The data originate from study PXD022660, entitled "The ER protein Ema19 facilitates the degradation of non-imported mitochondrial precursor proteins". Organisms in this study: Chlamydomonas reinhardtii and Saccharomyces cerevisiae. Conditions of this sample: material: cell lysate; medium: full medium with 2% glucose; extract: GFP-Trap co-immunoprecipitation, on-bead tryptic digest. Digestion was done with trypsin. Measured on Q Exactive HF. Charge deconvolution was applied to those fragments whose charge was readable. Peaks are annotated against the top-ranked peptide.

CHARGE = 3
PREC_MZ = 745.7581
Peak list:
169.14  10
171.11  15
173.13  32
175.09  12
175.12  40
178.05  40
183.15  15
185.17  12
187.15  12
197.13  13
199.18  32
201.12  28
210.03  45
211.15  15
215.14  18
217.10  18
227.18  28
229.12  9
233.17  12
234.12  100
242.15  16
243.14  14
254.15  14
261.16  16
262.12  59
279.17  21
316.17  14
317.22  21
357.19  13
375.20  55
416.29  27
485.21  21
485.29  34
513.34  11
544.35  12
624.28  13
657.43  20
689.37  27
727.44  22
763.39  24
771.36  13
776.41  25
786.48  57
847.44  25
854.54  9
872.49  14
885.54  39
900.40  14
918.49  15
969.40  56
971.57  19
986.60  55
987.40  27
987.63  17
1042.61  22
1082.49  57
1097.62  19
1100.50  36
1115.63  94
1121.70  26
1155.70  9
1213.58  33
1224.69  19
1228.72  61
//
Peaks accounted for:
317.22 y3
416.29 y4
513.34 y5
854.54 y8
1121.70 y11
201.12 b2
173.13 a2
Candidates:
* ISNATTNGEILPGILDLPVGLK (confidence 0.90)
Intensity explained: 9% | Bonds covered: 6 of 21 | Protein's organism: Saccharomyces cerevisiae | Order taken from the database: I1-S2, N3-L11, P12-I14, L15-L17, G20-K22